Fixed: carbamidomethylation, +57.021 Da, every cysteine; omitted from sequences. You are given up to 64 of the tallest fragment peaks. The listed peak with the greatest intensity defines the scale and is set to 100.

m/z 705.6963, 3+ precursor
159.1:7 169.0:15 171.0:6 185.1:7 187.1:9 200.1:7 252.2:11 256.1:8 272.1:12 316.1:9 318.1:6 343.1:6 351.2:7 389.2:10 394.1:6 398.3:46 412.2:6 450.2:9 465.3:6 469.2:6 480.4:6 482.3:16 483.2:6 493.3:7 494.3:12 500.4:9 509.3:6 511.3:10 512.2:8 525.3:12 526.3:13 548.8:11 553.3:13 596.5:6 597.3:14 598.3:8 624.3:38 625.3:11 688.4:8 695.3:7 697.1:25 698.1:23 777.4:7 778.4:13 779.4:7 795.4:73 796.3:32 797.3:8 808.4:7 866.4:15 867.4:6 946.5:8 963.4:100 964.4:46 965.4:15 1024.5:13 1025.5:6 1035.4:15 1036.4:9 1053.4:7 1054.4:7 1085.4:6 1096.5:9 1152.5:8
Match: VK(+8.01)DMAAPGTSSVPAPTAGNAEK(+8.01)
Estimated probability: 99%
PTMs: a heavy SILAC label on K2 and a heavy SILAC label on K22
Formula: C76[13C]12H147N21[15N]4O32S
Error: +1.0 ppm
Source protein: Probable ATP-dependent RNA helicase DDX46 (DDX46, Q7L014)
Protein positions: 827-848
Organism: Homo sapiens
Interpreted peaks:
159.1 7 unknown
169.0 15 unknown
171.0 6 unknown
185.1 7 unknown
187.1 9 unknown
200.1 7 unknown
252.2 11 unknown
256.1 8 unknown
272.1 12 unknown
316.1 9 unknown
318.1 6 unknown
343.1 6 unknown
351.2 7 b3
389.2 10 unknown
394.1 6 unknown
398.3 46 y8^2
412.2 6 unknown
450.2 9 unknown
465.3 6 b4-NH3
469.2 6 y4
480.4 6 unknown
482.3 16 b4
483.2 6 b4 13C
493.3 7 unknown
494.3 12 unknown
500.4 9 unknown
509.3 6 y5-NH3
511.3 10 unknown
512.2 8 unknown
525.3 12 a5
526.3 13 y5
548.8 11 unknown
553.3 13 b5
596.5 6 unknown
597.3 14 y6
598.3 8 unknown
624.3 38 b6
625.3 11 unknown
688.4 8 unknown
695.3 7 unknown
697.1 25 unknown
698.1 23 unknown
777.4 7 y8-H2O
778.4 13 b8
779.4 7 b8 13C
795.4 73 y8
796.3 32 y8 13C
797.3 8 unknown
808.4 7 y18-H2O^2
866.4 15 y9
867.4 6 y9 13C
946.5 8 y10-NH3
963.4 100 y10
964.4 46 y10 13C
965.4 15 unknown
1024.5 13 unknown
1025.5 6 unknown
1035.4 15 unknown
1036.4 9 unknown
1053.4 7 b11
1054.4 7 unknown
1085.4 6 unknown
1096.5 9 unknown
1152.5 8 b12

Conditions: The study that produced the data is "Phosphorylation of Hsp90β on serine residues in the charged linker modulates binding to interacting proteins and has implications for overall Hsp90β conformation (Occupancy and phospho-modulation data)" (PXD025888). Taxon: Homo sapiens. The experiment used Orbitrap Fusion as its mass spectrometer. Fragments were measured at unit resolution, so match them within 0.5 m/z.